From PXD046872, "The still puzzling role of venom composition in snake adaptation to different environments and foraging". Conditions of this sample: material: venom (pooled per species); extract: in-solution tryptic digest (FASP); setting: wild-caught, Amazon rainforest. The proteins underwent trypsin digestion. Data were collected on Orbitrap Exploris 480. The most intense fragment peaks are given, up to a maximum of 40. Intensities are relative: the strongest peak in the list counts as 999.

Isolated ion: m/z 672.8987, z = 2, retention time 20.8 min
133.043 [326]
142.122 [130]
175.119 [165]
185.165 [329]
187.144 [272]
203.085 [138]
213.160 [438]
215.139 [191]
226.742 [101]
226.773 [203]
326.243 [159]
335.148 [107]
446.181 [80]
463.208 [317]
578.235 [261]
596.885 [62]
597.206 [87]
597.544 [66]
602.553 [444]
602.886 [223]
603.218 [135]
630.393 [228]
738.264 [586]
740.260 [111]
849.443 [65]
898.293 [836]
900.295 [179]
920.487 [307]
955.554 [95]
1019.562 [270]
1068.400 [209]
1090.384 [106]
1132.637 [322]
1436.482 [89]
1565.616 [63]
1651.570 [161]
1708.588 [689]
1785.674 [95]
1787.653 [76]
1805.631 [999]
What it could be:
#1 LVIVADNVM[+15.9949]VKK (moderate, 75%)
#2 something else (very low, 25%)
Peak annotations: 185.165 (a2+), 213.160 (b2+), 326.243 (b3+), 849.443 (y7+), 920.487 (y8+), 955.554 (y9-CH4SO+), 1019.562 (y9+), 1132.637 (y10+)